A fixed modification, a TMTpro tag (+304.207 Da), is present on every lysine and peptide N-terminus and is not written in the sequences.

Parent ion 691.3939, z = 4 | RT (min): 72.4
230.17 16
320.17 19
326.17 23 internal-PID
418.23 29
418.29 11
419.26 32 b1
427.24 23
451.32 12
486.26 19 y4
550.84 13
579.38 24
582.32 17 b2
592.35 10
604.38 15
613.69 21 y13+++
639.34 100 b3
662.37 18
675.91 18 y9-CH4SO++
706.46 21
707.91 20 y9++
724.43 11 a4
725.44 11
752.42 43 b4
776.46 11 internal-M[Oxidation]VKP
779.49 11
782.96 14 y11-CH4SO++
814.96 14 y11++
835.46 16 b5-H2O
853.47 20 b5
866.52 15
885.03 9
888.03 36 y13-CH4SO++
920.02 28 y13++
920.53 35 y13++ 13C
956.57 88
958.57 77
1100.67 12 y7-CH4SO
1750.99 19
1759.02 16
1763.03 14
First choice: NYGITAPIDVHLM[Oxidation]VKPVDR (99%)
Mass error: +0.7 ppm | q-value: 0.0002 | Observed mass: 2761.546 Da
Looks chimeric with: LEDKLSSLGAK, charge 3, m/z 691.76; its peaks: y1 = 451.32, y3 = 579.38, b3 = 662.37, y5 = 779.49, y6 = 866.52

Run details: Proteins were subjected to digestion with trypsin. The spectra were recorded on Orbitrap Fusion Lumos.